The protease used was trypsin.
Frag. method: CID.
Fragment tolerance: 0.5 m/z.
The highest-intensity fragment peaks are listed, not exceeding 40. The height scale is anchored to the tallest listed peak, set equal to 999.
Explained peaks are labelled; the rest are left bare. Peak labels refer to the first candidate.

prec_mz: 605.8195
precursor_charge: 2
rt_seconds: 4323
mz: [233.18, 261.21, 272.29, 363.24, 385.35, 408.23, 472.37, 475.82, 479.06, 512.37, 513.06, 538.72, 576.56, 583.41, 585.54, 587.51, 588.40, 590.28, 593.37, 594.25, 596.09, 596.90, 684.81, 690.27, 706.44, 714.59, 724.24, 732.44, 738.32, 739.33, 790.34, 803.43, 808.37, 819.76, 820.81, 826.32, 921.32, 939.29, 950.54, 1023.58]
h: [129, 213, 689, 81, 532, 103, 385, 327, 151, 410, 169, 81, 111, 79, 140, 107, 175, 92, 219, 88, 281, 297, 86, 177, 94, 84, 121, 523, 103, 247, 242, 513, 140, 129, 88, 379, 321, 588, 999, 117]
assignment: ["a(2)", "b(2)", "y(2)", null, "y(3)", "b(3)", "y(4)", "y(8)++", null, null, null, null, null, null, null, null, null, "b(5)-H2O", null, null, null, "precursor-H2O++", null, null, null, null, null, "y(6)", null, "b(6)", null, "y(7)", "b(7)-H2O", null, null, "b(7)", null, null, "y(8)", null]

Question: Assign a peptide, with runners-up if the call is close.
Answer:
1. FLFAEMSLPR	0.98

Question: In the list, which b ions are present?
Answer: b2, b3, b6 and b7.